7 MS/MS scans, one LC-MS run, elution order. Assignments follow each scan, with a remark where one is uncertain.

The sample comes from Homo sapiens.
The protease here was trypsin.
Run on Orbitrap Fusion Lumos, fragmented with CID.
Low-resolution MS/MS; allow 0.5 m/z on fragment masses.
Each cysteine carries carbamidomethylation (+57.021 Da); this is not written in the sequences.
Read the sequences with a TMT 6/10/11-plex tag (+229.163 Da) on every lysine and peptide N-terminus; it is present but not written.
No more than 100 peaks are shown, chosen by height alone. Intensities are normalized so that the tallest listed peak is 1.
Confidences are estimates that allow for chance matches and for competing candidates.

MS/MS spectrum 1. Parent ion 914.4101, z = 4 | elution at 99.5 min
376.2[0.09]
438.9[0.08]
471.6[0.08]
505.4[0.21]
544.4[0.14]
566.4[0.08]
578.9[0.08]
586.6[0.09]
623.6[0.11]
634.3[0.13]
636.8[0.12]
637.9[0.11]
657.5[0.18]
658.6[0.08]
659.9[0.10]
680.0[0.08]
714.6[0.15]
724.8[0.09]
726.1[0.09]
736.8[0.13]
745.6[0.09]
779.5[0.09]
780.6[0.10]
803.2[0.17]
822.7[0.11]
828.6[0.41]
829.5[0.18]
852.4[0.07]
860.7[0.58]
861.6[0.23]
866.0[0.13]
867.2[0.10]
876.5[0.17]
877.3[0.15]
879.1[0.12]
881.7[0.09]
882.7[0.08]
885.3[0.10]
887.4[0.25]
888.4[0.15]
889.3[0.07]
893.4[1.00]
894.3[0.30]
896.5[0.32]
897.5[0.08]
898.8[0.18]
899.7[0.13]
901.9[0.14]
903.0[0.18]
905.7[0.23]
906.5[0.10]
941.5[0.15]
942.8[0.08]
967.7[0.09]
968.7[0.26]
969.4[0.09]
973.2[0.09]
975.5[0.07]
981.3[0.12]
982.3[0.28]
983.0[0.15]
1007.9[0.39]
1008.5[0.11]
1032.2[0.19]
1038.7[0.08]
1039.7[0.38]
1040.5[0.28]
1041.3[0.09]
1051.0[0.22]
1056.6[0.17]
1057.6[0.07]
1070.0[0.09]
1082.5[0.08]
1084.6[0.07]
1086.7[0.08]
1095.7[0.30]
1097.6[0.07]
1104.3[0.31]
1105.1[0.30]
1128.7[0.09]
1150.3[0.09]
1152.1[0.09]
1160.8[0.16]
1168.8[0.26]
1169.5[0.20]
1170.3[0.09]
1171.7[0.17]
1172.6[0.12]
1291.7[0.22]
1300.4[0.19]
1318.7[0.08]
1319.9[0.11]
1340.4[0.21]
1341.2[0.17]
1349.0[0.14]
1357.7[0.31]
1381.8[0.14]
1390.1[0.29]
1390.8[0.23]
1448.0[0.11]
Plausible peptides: {"QADIGNLDDFEEDNEDDDEN(deam)RVNQEEK": "moderate", "QADIGNLDDFEEDN(deam)EDDDENRVNQEEK": "very low"}
Localization is not certain.
Observed mass: 3653.611 Da
Annotation (best match):
828.6 → b6
1039.7 → y15++
1104.3 → y16++
1357.7 → y20++
1095.7 → y16-H2O++
1390.1 → b22++
505.4 → y2
657.5 → b4
829.5 → b6 13C
876.5 → y5
1171.7 → b9
1056.6 → b8
941.5 → b7
544.4 → b3
634.3 → y3
1172.6 → b9 13C
376.2 → y1
658.6 → b4 13C
1318.7 → b10
1038.7 → b8-H2O
438.9 → y5++
975.5 → y6
1057.6 → b8 13C

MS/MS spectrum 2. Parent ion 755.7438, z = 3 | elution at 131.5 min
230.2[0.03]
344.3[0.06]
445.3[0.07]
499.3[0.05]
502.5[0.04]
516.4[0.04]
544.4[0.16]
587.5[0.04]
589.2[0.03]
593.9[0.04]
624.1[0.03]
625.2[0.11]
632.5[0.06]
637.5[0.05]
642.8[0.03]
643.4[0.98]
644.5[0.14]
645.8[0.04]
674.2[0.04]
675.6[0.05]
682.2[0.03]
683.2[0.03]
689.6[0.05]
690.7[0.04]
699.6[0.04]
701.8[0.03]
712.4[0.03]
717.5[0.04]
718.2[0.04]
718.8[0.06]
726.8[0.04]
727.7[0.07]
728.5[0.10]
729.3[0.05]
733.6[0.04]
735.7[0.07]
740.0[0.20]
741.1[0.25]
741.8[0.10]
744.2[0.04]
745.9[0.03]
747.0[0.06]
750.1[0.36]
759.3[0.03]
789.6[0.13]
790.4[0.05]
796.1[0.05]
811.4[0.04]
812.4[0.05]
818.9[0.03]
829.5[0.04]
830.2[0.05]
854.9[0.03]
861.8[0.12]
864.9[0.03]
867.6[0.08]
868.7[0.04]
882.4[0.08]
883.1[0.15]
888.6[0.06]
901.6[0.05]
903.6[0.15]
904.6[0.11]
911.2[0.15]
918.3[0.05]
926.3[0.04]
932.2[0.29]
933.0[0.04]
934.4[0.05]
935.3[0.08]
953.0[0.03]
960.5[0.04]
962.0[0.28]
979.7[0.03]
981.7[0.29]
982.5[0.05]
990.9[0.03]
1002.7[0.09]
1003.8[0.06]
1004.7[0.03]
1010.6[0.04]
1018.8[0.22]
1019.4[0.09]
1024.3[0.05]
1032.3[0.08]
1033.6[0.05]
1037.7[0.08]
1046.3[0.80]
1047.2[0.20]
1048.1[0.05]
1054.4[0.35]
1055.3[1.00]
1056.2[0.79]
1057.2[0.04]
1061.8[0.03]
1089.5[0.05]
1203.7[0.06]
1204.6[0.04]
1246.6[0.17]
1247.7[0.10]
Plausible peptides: {"NTVVLFVPQQEAWVVER plus a sodium ion in place of a proton (+21.982 Da), site not determined": "high"}
Observed mass: 2264.210 Da
Annotation:
643.4 → b4
1046.3 → b16++
750.1 → prec-H2O+++
932.2 → b14++
981.7 → b15++
1246.6 → y10-NH3
544.4 → b3
911.2 → y15++
903.6 → b6
644.5 → b4 13C
789.6 → b12++
861.8 → y14++
904.6 → b6 13C
728.5 → a5
1247.7 → y10-NH3 13C
1002.7 → b7
445.3 → b2
632.5 → y10++
1003.8 → b7 13C
344.3 → b1
502.5 → y4
516.4 → a3

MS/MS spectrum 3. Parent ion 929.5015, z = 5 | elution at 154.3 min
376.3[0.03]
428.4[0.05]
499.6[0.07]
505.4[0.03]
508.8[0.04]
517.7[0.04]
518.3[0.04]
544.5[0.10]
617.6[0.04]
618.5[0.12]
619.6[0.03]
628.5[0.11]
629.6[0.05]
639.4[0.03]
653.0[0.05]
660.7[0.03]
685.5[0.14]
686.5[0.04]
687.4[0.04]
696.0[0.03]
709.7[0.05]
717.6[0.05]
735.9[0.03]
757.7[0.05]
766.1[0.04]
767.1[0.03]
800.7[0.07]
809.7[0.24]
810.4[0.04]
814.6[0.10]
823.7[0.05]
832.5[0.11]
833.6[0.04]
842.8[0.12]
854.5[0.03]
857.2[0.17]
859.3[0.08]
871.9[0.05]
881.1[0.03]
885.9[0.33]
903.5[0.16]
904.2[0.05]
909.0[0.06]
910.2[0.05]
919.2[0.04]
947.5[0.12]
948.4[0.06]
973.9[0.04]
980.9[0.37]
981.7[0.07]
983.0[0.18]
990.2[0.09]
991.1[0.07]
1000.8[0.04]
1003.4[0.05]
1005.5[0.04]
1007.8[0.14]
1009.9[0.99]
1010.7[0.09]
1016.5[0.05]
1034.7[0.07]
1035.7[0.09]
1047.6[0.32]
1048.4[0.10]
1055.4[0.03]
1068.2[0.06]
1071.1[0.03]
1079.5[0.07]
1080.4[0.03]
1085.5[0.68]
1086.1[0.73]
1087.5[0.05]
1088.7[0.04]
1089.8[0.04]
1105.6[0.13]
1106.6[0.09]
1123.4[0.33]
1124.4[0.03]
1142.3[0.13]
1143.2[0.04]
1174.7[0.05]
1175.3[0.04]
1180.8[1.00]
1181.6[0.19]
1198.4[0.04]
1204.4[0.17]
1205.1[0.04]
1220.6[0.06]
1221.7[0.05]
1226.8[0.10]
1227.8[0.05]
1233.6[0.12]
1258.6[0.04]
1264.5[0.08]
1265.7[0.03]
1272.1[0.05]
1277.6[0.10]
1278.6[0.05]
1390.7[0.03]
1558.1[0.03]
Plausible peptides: {"VVAEGFDSAN(deam)GINISPDDKYIYVADILAHEIHVLEK": "high"}
Chemical formula: C203[13C]12H335N46[15N]3O64
Theoretical neutral mass: 4642.4779 Da
Observed mass: 4642.471 Da
Annotation:
1180.8 → y27+++
1009.9 → y22+++
1085.5 → y24+++
980.9 → y21+++
1123.4 → y25+++
1047.6 → y23+++
809.7 → b14++
1204.4 → y28+++
685.5 → b5
1007.8 → b18-H2O++
1105.6 → b9
1142.3 → y26+++
1233.6 → y8
618.5 → y3
947.5 → b7
832.5 → b6
628.5 → b4
1277.6 → b11
990.2 → y15++
1106.6 → b9 13C
1034.7 → b8
948.4 → b7 13C
1220.6 → b10
717.6 → y4
1221.7 → b10 13C
428.4 → b2
1278.6 → b11 13C
629.6 → b4 13C
686.5 → b5 13C
833.6 → b6 13C
1390.7 → b12
854.5 → y5
505.4 → y2
619.6 → y3 13C
376.3 → y1

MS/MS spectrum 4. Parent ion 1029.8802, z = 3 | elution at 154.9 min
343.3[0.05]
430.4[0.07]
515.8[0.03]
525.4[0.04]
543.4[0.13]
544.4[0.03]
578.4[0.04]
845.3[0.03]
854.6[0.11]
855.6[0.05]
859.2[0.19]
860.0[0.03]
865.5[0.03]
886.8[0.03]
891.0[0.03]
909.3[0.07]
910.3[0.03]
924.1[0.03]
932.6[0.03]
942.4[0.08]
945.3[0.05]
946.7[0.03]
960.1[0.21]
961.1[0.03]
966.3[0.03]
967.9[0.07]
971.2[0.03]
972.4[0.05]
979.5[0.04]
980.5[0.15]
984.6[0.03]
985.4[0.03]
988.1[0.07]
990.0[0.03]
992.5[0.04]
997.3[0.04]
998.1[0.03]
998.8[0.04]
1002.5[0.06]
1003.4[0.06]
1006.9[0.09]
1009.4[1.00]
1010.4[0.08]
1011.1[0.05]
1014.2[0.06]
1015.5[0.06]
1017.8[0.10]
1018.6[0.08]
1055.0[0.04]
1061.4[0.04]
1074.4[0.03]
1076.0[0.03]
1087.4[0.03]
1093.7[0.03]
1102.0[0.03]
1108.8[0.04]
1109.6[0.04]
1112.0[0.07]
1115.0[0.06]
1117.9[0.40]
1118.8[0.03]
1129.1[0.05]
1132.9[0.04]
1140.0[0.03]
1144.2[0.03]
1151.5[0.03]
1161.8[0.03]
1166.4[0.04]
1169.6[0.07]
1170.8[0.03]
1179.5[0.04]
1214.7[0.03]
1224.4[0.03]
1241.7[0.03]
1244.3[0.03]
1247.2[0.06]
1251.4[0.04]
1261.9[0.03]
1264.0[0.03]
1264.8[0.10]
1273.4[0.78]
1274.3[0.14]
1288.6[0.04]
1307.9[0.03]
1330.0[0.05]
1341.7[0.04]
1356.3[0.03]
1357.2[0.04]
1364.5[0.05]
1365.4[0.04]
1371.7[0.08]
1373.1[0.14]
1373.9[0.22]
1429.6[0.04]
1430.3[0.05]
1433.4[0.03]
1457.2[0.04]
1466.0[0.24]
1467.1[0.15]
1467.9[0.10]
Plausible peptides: no confident match
Observed mass: 3086.619 Da

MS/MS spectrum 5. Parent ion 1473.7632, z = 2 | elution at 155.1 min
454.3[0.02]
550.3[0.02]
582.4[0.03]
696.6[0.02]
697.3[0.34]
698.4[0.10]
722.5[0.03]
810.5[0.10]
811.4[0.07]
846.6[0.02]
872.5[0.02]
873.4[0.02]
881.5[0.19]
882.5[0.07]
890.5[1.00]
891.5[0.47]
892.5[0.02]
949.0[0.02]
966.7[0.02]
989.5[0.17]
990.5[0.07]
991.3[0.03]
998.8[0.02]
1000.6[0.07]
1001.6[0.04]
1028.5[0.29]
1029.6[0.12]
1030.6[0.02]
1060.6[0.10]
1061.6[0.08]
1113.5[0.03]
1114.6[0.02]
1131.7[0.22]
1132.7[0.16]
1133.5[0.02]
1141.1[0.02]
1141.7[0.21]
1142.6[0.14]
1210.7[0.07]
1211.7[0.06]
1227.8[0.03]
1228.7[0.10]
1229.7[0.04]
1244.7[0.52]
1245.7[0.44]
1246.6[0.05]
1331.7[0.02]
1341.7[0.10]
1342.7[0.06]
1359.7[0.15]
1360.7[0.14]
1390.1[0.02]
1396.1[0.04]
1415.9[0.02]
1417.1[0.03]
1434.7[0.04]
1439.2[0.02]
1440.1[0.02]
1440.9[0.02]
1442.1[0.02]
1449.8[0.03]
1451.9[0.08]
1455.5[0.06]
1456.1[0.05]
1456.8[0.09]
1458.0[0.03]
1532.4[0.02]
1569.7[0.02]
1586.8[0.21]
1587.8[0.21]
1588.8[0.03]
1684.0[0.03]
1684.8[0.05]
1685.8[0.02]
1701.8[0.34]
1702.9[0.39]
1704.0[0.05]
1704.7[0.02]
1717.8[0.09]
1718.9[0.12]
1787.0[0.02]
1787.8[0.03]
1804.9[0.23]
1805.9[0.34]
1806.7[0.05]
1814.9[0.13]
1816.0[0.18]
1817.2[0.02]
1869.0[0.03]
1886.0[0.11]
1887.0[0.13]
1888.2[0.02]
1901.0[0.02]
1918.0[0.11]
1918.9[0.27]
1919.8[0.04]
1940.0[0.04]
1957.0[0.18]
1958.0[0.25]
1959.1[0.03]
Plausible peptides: {"HSQDLAFLSMLNDIAAVPATAMPFR as its M+1 isotope": "very high"}
Chemical formula: C129[13C]4H210N33[15N]O37S2
Theoretical neutral mass: 2944.5142 Da
Observed mass: 2945.512 Da (M+1 peak)
Annotation:
890.5 → y8
1244.7 → y12
891.5 → y8 13C
1245.7 → y12 13C
1702.9 → b13 13C
697.3 → b4
1701.8 → b13
1028.5 → b7
1958.0 → b16 13C
1804.9 → y17
1131.7 → y11
1141.7 → b8
1586.8 → y15 or b12
881.5 → b6
1957.0 → b16
989.5 → y9
1132.7 → y11 13C
1359.7 → b10 or y13
1142.6 → b8 13C
1814.9 → b14
1887.0 → b15 13C
1029.6 → b7 13C
1886.0 → b15
1918.0 → y18
810.5 → b5
1228.7 → b9
1060.6 → y10
1341.7 → b10-H2O or y13-H2O
698.4 → b4 13C
1717.8 → y16
1061.6 → y10 13C
882.5 → b6 13C
1210.7 → b9-H2O
1000.6 → a7
811.4 → b5 13C
990.5 → y9 13C
1684.8 → b13-NH3
1940.0 → b16-NH3
1229.7 → b9 13C
722.5 → y6
582.4 → b3
1787.8 → y17-NH3
1869.0 → b15-NH3
872.5 → y8-H2O
454.3 → b2
1901.0 → y18-NH3
550.3 → y4
1685.8 → b13-NH3 13C
1331.7 → a10

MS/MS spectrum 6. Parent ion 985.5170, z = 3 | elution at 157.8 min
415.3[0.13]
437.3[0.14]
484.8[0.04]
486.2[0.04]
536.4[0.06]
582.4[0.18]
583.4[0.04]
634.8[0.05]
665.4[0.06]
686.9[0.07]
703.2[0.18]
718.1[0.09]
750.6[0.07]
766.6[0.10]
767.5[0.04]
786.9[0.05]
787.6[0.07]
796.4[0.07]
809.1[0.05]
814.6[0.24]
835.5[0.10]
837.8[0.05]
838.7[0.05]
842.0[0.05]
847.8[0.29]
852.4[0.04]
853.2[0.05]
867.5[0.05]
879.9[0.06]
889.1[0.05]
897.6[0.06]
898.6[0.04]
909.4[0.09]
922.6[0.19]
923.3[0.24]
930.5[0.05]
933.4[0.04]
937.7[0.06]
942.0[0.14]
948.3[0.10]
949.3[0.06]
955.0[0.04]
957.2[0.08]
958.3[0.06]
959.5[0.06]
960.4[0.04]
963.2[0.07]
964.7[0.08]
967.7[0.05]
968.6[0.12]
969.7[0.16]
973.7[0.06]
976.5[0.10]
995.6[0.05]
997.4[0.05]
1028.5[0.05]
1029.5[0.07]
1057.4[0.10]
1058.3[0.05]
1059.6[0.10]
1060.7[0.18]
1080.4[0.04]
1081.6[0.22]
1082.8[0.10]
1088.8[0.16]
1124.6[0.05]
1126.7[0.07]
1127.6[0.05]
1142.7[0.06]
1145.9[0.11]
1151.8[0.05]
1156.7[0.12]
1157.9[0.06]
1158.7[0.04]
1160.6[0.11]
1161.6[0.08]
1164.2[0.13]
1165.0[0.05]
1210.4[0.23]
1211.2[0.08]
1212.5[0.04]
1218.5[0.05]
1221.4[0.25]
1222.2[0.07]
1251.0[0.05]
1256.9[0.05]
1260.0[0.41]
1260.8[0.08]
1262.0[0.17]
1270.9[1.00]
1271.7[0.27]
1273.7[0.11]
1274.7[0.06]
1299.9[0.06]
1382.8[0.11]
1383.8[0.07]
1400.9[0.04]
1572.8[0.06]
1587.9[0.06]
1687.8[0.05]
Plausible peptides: unidentified
Observed mass: 2953.529 Da

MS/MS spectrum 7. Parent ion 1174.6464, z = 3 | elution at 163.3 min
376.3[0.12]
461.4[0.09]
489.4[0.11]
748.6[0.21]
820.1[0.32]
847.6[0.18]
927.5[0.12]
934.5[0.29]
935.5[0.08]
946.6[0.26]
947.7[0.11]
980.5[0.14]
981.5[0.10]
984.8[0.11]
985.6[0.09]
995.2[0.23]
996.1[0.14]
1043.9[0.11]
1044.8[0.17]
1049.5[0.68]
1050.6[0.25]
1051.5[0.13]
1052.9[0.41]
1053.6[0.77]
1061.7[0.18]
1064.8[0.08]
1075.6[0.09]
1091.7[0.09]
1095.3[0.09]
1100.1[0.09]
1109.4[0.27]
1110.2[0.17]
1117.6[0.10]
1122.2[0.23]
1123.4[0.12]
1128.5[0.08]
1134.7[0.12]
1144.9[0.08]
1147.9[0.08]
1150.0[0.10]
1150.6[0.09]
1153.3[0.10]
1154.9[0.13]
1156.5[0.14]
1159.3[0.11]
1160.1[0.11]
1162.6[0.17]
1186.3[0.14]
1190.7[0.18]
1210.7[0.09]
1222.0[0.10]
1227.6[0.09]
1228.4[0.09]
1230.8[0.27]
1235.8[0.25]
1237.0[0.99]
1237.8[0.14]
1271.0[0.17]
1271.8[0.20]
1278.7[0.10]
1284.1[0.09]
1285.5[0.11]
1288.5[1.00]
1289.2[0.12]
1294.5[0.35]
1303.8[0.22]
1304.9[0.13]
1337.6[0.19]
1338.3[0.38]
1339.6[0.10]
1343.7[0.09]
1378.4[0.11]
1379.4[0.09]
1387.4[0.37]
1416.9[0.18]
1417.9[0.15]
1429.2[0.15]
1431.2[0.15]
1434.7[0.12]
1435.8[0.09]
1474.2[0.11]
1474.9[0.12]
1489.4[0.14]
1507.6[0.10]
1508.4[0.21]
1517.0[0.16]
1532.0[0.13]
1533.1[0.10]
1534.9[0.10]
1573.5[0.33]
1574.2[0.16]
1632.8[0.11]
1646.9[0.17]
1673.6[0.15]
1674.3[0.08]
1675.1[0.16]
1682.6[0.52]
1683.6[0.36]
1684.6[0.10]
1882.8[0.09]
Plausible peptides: {"GSSLSGTDDGAQEVVKDILEDVVTSAIK as its M+1 isotope": "very high"}
Chemical formula: C143[13C]12H261N34[15N]3O54
Theoretical neutral mass: 3519.9128 Da
Observed mass: 3520.917 Da (M+1 peak)
Annotation:
1288.5 → b21++
1237.0 → y19++
1049.5 → b9
1052.9 → b17++
1387.4 → b23++
1294.5 → y20++
1573.5 → b27++
934.5 → b8
1230.8 → b20++
946.6 → y7
1050.6 → b9 13C
1303.8 → y10
748.6 → y5
1061.7 → y8
1416.9 → y11
1190.7 → y9
847.6 → y6
1517.0 → b26++
1431.2 → y23++
1417.9 → y11 13C
1304.9 → y10 13C
1532.0 → y12
376.3 → y1
1434.7 → b13
1632.8 → b15
1378.4 → b23-H2O++
947.7 → y7 13C
489.4 → y2
1533.1 → y12 13C
461.4 → b3
1435.8 → b13 13C
935.5 → b8 13C